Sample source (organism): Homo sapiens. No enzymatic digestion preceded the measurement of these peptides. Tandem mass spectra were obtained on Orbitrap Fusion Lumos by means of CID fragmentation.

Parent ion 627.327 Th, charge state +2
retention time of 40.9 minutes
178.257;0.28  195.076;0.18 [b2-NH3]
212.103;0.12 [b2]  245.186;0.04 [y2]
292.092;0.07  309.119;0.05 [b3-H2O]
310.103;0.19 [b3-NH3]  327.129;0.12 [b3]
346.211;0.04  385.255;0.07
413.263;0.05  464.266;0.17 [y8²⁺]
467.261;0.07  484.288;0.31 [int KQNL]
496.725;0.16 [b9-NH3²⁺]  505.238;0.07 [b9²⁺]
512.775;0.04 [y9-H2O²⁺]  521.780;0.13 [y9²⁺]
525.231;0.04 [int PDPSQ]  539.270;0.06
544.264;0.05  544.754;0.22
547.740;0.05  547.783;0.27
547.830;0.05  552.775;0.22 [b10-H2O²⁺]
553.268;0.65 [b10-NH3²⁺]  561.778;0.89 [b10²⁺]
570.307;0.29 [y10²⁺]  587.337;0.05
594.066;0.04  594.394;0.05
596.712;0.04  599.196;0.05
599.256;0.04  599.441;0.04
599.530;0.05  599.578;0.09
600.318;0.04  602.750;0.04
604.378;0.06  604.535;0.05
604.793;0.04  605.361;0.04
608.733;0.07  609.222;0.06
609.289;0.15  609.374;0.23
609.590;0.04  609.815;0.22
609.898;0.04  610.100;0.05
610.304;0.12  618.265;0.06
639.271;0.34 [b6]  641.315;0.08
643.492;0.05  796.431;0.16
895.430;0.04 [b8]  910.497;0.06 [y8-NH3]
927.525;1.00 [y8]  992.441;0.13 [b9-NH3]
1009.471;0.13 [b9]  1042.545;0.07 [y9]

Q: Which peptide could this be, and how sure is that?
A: NPDPSQKQNLL, probability 99%

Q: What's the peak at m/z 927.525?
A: m/z 927.525 is identified as y8, representing the last 8 residues (PSQKQNLL), charge 1+.

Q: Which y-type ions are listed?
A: y2, y8, y9 and y10.

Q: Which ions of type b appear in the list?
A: b2, b3, b6, b8, b9 and b10.

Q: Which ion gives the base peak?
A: The signal at m/z 927.525 is annotated y8: the last 8 residues (PSQKQNLL), charge 1+.